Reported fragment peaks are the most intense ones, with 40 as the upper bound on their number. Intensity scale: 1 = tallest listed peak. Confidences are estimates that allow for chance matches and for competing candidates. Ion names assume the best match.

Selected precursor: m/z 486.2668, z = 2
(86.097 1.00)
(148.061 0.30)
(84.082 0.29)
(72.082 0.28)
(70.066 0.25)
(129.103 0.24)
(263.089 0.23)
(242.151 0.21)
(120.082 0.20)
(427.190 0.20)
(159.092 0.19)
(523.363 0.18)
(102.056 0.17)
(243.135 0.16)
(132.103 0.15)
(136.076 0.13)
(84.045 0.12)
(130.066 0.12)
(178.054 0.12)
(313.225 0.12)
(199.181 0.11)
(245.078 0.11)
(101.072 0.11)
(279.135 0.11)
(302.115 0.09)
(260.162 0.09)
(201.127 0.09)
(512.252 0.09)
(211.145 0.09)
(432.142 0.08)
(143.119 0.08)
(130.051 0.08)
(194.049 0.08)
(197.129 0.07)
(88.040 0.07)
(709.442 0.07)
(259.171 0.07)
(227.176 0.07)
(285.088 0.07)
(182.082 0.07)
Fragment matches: 148.061: y1 +E, 263.089: y2 +D, 313.225: b3 +KLA, 523.363: b5 +PI, 709.442: b6 +W, 130.051: y1-H2O, 245.078: y2-H2O, 197.129: b4-NH3++, 211.145: int(PI), 302.115: int(WD), 512.252: int(PIWD), 70.066: imm(P), 84.045: imm(E-H2O), 84.082: imm(K-NH3), 86.097: imm(L/I), 88.040: imm(D), 102.056: imm(E), 159.092: imm(W)
Candidate sequences:
1) KLAPIWDE | confident, 98%
Elemental formula: C46H70N10O13
Precursor mass error: +6.9 ppm
Backbone bonds with an ion: 4 of 7
Specificity: one end was not made by the enzyme
Order not shown by the fragments: K1-A3, P4-I5

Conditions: Sample details: organism: Montipora capitata; material: skeletal matrix; treatment: non-bleached. Proteins were proteolysed with trypsin. The mass spectrometer used was Q Exactive, with HCD as the fragmentation method.